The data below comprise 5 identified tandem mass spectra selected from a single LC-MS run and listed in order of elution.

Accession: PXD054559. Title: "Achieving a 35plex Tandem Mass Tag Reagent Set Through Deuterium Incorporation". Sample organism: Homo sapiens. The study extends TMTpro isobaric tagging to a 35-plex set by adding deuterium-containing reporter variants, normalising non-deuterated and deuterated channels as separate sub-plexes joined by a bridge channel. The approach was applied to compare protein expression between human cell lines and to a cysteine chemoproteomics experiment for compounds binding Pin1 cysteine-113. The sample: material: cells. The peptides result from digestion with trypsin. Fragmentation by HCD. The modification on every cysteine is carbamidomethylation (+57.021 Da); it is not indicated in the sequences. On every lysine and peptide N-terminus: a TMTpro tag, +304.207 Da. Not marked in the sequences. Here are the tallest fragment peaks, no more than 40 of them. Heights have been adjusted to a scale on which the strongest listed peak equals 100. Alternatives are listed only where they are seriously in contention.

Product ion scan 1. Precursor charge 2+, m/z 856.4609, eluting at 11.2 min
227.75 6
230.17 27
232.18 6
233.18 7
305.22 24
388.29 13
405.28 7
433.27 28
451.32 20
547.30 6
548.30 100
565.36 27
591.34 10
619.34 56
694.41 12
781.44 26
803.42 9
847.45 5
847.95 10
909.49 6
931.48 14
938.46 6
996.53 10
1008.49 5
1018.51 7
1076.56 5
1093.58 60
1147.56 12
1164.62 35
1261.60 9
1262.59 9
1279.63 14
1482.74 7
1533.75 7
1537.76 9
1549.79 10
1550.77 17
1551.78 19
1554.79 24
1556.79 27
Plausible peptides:
1. QDAPSQSENK (99%)
Peaks accounted for: y1 (451.32); y2 (565.36); y3 (694.41); y4 (781.44); y5 (909.49); y6 (996.53); y7 (1093.58); y7(2+) (547.30); y8 (1164.62); y9 (1279.63); b1 (433.27); b2 (548.30); b3 (619.34); b5 (803.42); b6 (931.48); b7 (1018.51); b8 (1147.56); b9 (1261.60); y7-17 (1076.56); a1 (405.28); a3 (591.34); prec-18(2+) (847.45); prec-17(2+) (847.95); intact tag (305.22)

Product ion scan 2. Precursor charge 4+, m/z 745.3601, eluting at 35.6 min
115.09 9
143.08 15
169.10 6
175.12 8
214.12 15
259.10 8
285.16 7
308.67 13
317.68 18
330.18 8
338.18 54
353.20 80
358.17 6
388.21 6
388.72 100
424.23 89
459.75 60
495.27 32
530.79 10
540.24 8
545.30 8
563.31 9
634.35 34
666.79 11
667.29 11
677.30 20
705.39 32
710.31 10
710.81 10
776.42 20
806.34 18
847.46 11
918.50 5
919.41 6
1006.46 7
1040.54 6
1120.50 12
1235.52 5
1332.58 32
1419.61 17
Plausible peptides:
1. GGGSAAAAAAAAASGGGVSPDNSIEHSDYR (99%)
Peaks accounted for: y1 (175.12); y2 (338.18); y4 (540.24); y5 (677.30); y6 (806.34); y8 (1006.46); y9 (1120.50); y10 (1235.52); y11 (1332.58); y11(2+) (666.79); y12 (1419.61); y12(2+) (710.31); b4 (563.31); b5 (634.35); b6 (705.39); b7 (776.42); b8 (847.46); b9 (918.50); b4-18 (545.30); int AAA (214.12); int SGGG (259.10); int AAAA (285.16); y11(2+) iso1 (667.29); y12(2+) iso1 (710.81)

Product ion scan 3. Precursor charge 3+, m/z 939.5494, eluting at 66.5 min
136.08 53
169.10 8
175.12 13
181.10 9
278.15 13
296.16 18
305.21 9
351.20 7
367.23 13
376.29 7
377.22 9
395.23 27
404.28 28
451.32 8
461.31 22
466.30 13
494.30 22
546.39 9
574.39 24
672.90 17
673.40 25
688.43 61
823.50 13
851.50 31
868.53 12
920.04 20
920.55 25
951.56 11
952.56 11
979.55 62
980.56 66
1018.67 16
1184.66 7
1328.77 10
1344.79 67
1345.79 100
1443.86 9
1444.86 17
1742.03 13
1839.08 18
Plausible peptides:
1. VGINYQPPTVVPGGDLAKVQR (99%)
Peaks accounted for: y1 (175.12); y6 (1018.67); y10 (1344.79); y10(2+) (672.90); y11 (1443.86); b1 (404.28); b2 (461.31); b3 (574.39); b4 (688.43); b5 (851.50); b6 (979.55); a1 (376.29); a3 (546.39); a5 (823.50); a6 (951.56); int PPT-18 (278.15); int PPT (296.16); int PPTV (395.23); int PPTVV (494.30); Imm-Y (136.08); intact tag (305.21); y10(2+) iso1 (673.40); a6 iso1 (952.56); b6 iso1 (980.56); y10 iso1 (1345.79)

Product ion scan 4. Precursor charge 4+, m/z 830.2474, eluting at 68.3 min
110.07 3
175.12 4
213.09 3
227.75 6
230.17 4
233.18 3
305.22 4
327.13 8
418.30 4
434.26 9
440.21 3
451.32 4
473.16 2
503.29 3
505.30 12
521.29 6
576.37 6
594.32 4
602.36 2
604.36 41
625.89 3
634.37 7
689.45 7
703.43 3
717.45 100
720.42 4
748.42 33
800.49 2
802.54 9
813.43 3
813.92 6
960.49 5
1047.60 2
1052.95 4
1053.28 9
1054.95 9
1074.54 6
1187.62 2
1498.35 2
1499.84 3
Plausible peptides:
1. IVADKDYSVTANSKIVVVTAGVR (90%)
Peaks accounted for: y1 (175.12); y5 (503.29); y6 (602.36); b1 (418.30); b4 (703.43); b6(2+) (625.89); intact tag (305.22)

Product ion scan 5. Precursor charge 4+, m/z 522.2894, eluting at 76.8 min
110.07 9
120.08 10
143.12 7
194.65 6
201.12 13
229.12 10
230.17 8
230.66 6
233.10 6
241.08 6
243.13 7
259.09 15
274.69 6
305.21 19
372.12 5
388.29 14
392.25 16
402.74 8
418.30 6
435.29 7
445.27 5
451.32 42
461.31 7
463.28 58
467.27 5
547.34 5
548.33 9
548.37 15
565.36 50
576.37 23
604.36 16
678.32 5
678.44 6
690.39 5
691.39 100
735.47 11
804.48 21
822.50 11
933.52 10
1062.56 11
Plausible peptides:
1. SAIDLEEMASGLNK (99%)
Peaks accounted for: y1 (451.32); y2 (565.36); y3 (678.44); y4 (735.47); y5 (822.50); b1 (392.25); b2 (463.28); b3 (576.37); b4 (691.39); b5 (804.48); b6 (933.52); b7 (1062.56); y2-17 (548.33); b2-18 (445.27); a2 (435.29); a3 (548.37); int ID-28 (201.12); int ID (229.12); int EE-18 (241.08); int LE (243.13); int EE (259.09); intact tag (305.21)